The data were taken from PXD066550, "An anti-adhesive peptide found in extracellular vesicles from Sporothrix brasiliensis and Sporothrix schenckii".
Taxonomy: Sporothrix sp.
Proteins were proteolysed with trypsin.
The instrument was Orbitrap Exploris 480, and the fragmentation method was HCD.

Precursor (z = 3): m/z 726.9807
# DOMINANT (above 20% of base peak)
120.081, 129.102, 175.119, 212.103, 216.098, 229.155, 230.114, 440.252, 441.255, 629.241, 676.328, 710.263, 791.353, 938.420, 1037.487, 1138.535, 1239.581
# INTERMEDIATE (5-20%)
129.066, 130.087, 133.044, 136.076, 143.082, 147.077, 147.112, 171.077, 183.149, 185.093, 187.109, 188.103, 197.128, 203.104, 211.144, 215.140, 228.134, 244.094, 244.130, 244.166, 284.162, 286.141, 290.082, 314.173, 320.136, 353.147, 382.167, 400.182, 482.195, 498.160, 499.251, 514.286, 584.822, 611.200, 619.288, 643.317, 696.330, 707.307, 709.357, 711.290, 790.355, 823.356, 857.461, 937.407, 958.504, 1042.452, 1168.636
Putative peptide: (pyro)-QAHMC(cam)VLNEAC(cam)EEDAYKK (confidence 90%)
Mods: cyclisation to pyroglutamate on the N-terminus, carbamidomethylation on C5 and carbamidomethylation on C11
Calculated monoisotopic mass: 2177.9180 Da
Mass error: +1.0 ppm
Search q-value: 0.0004
Assignments: y1-H2O 129.102, b6 710.263, b8 937.407, b5 611.200, Imm-Y 136.076, y1 147.112, y8 1042.452, b7 823.356, y1-NH3 130.087, Imm-C(cam) 133.044, b3 320.136
Probable co-eluting peptide: NTTTVFDGSELDR, 2+, precursor 727.85. Ions: y1 175.119, b2 216.098, y6 676.328, y7 791.353, y8 938.420, y9 1037.487, y10 1138.535, y11 1239.581